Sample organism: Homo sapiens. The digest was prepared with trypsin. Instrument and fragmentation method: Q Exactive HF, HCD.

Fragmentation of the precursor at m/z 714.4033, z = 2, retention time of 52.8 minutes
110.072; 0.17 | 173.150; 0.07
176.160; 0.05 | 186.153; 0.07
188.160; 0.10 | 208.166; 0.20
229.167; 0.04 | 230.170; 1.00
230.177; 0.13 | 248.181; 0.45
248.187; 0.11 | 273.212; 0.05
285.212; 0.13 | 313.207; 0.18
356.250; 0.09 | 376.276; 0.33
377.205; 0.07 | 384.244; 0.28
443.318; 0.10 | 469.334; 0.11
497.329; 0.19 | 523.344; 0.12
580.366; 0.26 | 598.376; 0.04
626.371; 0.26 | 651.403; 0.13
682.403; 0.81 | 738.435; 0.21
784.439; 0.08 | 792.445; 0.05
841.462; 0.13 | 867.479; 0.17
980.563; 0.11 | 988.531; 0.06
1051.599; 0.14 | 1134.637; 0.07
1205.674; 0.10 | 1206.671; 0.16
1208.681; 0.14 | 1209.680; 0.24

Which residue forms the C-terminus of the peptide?
Lysine, written K.

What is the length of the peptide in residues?
Its length is 9 residues.

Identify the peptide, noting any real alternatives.
- [TMT6plex]-M[Oxidation]AIESAGFK[TMT6plex], probability 99%

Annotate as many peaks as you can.
230.170 = whole tag | 376.276 = y1 | 377.205 = b1 | 384.244 = b2-64 | 497.329 = b3-64 | 523.344 = y2 | 580.366 = y3 | 626.371 = b4-64 | 651.403 = y4 | 682.403 = p-64^2 | 738.435 = y5 | 784.439 = b6-64 | 841.462 = b7-64 | 867.479 = y6 | 980.563 = y7 | 988.531 = b8-64 | 1051.599 = y8

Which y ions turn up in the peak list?
y1, y2, y3, y4, y5, y6, y7 and y8.

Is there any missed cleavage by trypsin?
Zero missed sites.

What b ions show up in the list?
b1.